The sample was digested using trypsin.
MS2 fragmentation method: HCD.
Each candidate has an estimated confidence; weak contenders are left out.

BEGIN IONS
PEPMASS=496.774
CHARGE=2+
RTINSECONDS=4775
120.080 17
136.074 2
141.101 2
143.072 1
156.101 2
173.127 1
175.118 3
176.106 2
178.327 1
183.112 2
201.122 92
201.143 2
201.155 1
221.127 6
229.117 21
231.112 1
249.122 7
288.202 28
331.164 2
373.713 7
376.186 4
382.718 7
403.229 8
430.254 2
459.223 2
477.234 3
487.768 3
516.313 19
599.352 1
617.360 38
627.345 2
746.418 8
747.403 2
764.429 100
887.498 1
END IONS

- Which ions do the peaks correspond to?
  y(6) (764.429), a(2) (201.122), y(5) (617.360), y(2) (288.202), b(2) (229.117), y(4) (516.313), Imm-F (120.080), y(6)-H2O (746.418), y(3) (403.229), y(6)-H2O++ (373.713), y(6)++ (382.718), FT internal (249.122), FT-CO internal (221.127), b(3) (376.186), b(4) (477.234), y(1) (175.118), prec-H2O++ (487.768), b(4)-H2O (459.223), y(7)-H2O++ (430.254), y(6)-NH3 (747.403), FT-H2O internal (231.112), y(5)-H2O (599.352)

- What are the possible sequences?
  DIFTLDLR
P(correct): 99%

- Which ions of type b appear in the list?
  b2, b3 and b4.